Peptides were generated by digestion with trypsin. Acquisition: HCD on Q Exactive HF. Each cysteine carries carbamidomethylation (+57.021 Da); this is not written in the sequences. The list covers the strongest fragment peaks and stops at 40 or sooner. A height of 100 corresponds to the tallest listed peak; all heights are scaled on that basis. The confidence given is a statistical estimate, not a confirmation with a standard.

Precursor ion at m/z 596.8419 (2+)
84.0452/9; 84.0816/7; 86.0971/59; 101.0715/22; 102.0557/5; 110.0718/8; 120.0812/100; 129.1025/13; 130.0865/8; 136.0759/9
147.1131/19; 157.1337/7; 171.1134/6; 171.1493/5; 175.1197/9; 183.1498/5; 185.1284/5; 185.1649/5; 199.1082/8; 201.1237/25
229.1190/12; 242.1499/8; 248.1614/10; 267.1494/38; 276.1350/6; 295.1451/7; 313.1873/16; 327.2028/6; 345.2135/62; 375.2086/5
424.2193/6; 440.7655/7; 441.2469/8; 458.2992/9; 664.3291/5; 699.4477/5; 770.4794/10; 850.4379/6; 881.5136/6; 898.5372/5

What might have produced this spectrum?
{"FFQALQIPTK": "99%"}

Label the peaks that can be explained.
147.1131  y1
248.1614  y2
345.2135  y3
458.2992  y4
699.4477  y6
770.4794  y7
898.5372  y8
295.1451  b2
129.1025  y1-H2O
130.0865  y1-NH3
327.2028  y3-H2O
881.5136  y8-NH3
440.7655  y8-H2O++
267.1494  a2
157.1337  internal-AL-CO
171.1134  internal-PT-CO
185.1284  internal-AL
199.1082  internal-PT
242.1499  internal-LQ
276.1350  internal-FQ
313.1873  internal-QAL
441.2469  internal-QALQ
84.0452  imm Q-NH3
84.0816  imm K-NH3
86.0971  imm L/I
101.0715  imm Q
120.0812  imm F

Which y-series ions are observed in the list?
y1, y2, y3, y4, y6, y7 and y8.

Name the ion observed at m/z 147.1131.
m/z 147.1131 = y1; the last residue (K), charge 1+.

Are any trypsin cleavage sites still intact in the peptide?
None present.

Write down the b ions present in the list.
b2.